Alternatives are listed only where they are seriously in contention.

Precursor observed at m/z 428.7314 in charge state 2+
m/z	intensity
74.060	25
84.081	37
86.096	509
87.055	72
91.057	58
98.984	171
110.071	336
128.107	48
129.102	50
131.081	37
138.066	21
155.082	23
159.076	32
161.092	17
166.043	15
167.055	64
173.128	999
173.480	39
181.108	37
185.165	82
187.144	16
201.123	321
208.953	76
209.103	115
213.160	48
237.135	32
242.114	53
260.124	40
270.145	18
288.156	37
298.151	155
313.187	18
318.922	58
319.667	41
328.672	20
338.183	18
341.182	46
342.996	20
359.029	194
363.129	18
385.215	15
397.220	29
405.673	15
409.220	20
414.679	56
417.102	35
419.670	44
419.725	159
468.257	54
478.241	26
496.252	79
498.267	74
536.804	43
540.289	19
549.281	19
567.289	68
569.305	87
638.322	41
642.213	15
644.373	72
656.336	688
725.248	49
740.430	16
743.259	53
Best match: SLSAHAALS - low, 50%; or SLSATVHAA - low, 40%
Different peptides fit this precursor.
Peak identities, taking the likeliest candidate: 498.27 y5, 569.31 y6, 656.34 y7, 328.67 y7^2, 385.22 y8^2, 201.12 b2, 288.16 b3, 496.25 b5, 567.29 b6, 638.32 b7, 319.67 b7^2, 270.15 b3-H2O, 341.18 b4-H2O, 478.24 b5-H2O, 549.28 b6-H2O, 173.13 a2, 468.26 a5, 419.73 prec-H2O^2, 131.08 int. SA-CO, 159.08 int. SA, 181.11 int. AH-CO, 209.10 int. AH, 409.22 int. LSAH, 86.10 imm. L/I, 110.07 imm. H

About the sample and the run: Organism of origin: Homo sapiens. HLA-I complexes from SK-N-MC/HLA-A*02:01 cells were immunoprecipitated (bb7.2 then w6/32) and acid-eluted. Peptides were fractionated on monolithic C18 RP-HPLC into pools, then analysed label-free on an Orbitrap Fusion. A protease was not used on the sample before the peptides were measured. Which instrument and fragmentation? Orbitrap Fusion and HCD.